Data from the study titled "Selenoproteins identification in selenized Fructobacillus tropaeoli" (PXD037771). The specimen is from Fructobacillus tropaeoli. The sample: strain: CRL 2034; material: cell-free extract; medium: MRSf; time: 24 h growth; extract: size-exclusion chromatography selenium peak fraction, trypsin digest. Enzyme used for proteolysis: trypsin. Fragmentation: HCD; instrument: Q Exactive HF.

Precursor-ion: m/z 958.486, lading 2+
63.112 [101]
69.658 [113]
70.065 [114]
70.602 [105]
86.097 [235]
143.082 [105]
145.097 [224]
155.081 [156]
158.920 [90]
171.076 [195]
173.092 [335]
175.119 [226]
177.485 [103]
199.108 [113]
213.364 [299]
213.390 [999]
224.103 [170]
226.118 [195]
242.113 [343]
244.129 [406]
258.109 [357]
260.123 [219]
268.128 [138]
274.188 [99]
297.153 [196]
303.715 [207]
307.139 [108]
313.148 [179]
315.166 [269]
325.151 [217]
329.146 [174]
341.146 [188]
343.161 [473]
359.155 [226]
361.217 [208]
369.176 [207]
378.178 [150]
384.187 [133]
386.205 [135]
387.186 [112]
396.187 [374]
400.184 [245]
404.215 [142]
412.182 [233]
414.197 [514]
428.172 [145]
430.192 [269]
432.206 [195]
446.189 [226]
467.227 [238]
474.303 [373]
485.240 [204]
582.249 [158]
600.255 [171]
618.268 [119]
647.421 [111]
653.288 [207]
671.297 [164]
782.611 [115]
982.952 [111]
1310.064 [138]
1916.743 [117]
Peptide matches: {"ATSTAADAAPIEDLDLSVR": "high"}
Modified residues: none
Formula: C80H134N22O32
Explained intensity: 45%
Protein's organism: Fructobacillus tropaeoli
Order not fixed by the main ion series: A1-T2, T4-A5, A6-D7, A8-D15
Labelled peaks: y1 (175.12), y2 (274.19), y3 (361.22), y4 (474.30), b2 (173.09), b3 (260.12), b5 (432.21), b7 (618.27), b2-H2O (155.08), b3-H2O (242.11), b4-H2O (343.16), b5-H2O (414.20), b6-H2O (485.24), b7-H2O (600.26), b8-H2O (671.30), a2 (145.10), a5 (404.22), internal TAA-H2O (226.12), internal TAA (244.13), internal AAD (258.11), internal AADA (329.15), internal TAAD (359.16), Imm-P (70.07), Imm-L/I (86.10)